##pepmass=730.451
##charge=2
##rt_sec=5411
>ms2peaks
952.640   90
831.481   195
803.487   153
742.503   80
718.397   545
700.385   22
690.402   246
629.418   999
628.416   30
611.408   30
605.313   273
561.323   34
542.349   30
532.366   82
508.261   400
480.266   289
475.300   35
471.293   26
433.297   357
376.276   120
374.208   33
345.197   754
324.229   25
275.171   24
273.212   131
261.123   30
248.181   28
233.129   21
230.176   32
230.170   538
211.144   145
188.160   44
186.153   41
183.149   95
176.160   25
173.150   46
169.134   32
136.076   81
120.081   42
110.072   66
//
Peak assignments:
| m/z | ion |
|---|---|
| 376.276 | y1 |
| 433.297 | y2 |
| 532.366 | y3 |
| 629.418 | y4 |
| 742.503 | y5 |
| 952.640 | y7 |
| 345.197 | b1 |
| 508.261 | b2 |
| 605.313 | b3 |
| 718.397 | b4 |
| 831.481 | b5 |
| 611.408 | y4-18 |
| 700.385 | b4-18 |
| 480.266 | a2 |
| 690.402 | a4 |
| 803.487 | a5 |
| 183.149 | int. PL-28 |
| 211.144 | int. PL |
| 233.129 | int. YP-28 |
| 261.123 | int. YP |
| 324.229 | int. PLI |
| 374.208 | int. YPL |
| 136.076 | Imm-Y |
| 230.170 | cleaved tag |
Peptide: (+229.16)-DYPLIPVGK(+229.16) - 0.99
PTMs: a TMT 6/10/11-plex tag on the N-terminus and a TMT 6/10/11-plex tag on K9 | Theoretical neutral mass: 1458.8852 Da | Backbone bonds with an ion: 8 of 8 | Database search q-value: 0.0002 | Neutral mass: 1458.887 Da

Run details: The origin of the sample is Homo sapiens. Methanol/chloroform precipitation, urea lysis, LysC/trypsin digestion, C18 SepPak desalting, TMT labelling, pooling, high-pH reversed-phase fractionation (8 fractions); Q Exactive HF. Recorded for this sample: run type: fraction series; material: cells; fraction: 5. The protease used was trypsin. Mass spectrometer: Q Exactive HF. Fragmentation method: HCD.